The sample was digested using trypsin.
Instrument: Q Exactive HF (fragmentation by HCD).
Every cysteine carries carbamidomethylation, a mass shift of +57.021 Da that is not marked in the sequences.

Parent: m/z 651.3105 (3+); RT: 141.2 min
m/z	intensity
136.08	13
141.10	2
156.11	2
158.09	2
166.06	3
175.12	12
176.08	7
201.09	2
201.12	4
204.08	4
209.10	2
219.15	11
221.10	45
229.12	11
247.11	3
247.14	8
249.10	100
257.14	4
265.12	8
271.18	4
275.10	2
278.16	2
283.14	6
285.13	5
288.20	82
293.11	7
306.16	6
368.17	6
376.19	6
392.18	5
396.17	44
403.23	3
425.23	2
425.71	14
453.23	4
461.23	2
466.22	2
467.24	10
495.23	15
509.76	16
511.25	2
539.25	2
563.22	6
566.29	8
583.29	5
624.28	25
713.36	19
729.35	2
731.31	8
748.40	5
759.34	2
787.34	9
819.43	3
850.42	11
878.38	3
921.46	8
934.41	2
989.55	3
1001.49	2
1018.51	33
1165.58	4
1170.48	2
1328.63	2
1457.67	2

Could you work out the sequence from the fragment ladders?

Precursor neutral mass is 1950.910 Da (m/z 651.3105, charge state 3+).

y ions: C-terminus first, starting mass water plus a proton (19.018):
y1 175.12: +156.10 = R
y2 288.20: +113.08 = L/I
y3 403.23: +115.03 = D
y4 566.29: +163.06 = Y
y5 713.36: +147.07 = F
y6 850.42: +137.06 = H
y7 921.46: +71.04 = A
y8 1018.51: +97.05 = P
y9 1165.58: +147.07 = F
MH+ - last y ion: 786.34 = a gap, left open

We read the b series from the N-terminus, starting from a proton (1.007):
b2 249.10: +248.09 = tentatively M(+15.99) + T, order unknown
b3 396.17: +147.07 = F
b4 495.23: +99.06 = V
b5 624.28: +129.05 = E
b6 787.34: +163.06 = Y
b7 934.41: +147.07 = F

So far the sequence reads [248.09 Da]FVEYFPAHFYDLR, with masses in place of the unread parts. Read L as L or I.

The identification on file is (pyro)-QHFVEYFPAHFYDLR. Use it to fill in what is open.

- (pyro)-QH: calculated 248.091, observed 248.09
Its calculated mass is 1950.905 Da, and the precursor gives 1950.910.

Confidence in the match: 0.99
Identified fragments: y1+ (175.12); y2+ (288.20); y3+ (403.23); y4+ (566.29); y5+ (713.36); y6+ (850.42); y6++ (425.71); y7+ (921.46); y7++ (461.23); y8+ (1018.51); y8++ (509.76); y9+ (1165.58); y9++ (583.29); y11++ (729.35); b2+ (249.10); b3+ (396.17); b4+ (495.23); b5+ (624.28); b6+ (787.34); b7+ (934.41); y1-NH3+ (158.09); y2-NH3+ (271.18); y8-NH3+ (1001.49); a2+ (221.10); a3+ (368.17); a4+ (467.24); a6+ (759.34); int VE-CO (201.12); int AH (209.10); int FV-CO (219.15); int VE (229.12); int FV (247.14); int HF-CO (257.14); int EY-CO (265.12); int EY-H2O (275.10); int HF (285.13); int EY (293.11); int PAH (306.16); int FVE (376.19); int VEY (392.18); int FPAH (453.23); int FVEY (539.25); int HFYD (563.22); int PAHFYD (731.31); imm. Y (136.08)